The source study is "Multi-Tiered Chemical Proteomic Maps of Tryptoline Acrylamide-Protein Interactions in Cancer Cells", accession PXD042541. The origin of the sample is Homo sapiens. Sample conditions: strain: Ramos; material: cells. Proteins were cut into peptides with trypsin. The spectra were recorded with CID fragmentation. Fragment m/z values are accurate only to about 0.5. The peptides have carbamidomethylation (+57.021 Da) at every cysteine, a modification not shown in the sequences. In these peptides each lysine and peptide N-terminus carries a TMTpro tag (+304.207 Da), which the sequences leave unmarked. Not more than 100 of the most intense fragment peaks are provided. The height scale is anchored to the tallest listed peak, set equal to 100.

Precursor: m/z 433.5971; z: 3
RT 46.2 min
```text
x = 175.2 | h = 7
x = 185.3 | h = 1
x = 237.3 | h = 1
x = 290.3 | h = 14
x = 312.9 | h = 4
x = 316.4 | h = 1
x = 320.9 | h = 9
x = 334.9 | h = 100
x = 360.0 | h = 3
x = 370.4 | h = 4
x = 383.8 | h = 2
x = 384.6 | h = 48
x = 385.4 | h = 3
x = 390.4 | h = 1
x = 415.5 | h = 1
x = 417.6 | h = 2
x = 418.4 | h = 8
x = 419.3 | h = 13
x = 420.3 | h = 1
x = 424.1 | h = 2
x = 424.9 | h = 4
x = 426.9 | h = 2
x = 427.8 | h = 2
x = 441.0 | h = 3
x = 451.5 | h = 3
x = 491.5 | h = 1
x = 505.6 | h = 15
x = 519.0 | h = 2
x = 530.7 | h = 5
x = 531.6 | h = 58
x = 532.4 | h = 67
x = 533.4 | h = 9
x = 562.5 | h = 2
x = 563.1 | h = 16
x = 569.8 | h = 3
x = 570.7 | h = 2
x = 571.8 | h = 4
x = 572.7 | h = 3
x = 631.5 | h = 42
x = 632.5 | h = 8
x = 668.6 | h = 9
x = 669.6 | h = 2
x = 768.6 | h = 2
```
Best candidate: LLHVIEDR [0.99]
Mass error: +1.2 ppm; Intensity explained: 86%; Bonds covered: 7 of 7; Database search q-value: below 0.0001; Source protein: Centromere protein F (CENPF, P49454); Taxon: Homo sapiens; Measured neutral mass: 1297.769 Da
Assignments: y1 at 175.2, y2 at 290.3, y3 at 419.3, y4 at 532.4, y5 at 631.5, y6 at 768.6, b1 at 418.4, b2 at 531.6, b3 at 668.6, b3++ at 334.9, b4++ at 384.6, b5++ at 441.0, b6++ at 505.6, b7++ at 563.1, y3 iso1 at 420.3, y4 iso1 at 533.4, y5 iso1 at 632.5, b3 iso1 at 669.6